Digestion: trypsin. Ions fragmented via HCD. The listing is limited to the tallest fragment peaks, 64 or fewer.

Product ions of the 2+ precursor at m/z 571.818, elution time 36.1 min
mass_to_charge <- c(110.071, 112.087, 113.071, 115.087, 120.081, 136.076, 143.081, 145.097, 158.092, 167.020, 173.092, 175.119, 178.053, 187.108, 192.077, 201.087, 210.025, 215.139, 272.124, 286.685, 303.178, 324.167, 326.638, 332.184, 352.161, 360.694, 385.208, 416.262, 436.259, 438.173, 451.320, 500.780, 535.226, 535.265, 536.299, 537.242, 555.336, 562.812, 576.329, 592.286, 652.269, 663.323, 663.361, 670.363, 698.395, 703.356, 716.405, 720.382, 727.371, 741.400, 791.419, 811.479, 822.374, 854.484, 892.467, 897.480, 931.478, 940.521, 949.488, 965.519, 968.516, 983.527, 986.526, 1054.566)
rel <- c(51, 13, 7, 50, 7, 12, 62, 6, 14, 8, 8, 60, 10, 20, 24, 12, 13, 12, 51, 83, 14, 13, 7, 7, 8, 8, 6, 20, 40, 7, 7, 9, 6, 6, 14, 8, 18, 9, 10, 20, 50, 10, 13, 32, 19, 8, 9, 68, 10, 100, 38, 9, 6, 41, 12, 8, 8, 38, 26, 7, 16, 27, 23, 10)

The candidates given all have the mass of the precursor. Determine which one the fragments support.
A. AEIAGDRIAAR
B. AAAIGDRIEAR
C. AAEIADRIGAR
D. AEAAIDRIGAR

Answer: C
The b and y ions that match come to 6 for A, 6 for B, 13 for C and 11 for D.

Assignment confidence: confident, 99%
Annotated peaks:
ion	m/z
y_1 +R	175.119
y_3 +GA	303.178
y_4 +I	416.262
y_5++ +R	286.685
y_8++ +IAD	436.259
y_9++ +E	500.780
y_10++ +A	536.299
b_2 +AA	143.081
b_3 +E	272.124
b_4 +I	385.208
b_7 +ADR	727.371
b_9 +IG	897.480
b_10 +A	968.516
y_1-NH3	158.092
y_5-NH3	555.336
y_6-NH3	670.363
y_7-NH3	741.400
y_8-NH3	854.484
y_9-NH3	983.527
y_10-NH3	1054.566
a_2	115.087
a_10	940.521
parent-H2O++	562.812
int(AE-CO)	173.092
int(AE)	201.087
imm. R-NH3	112.087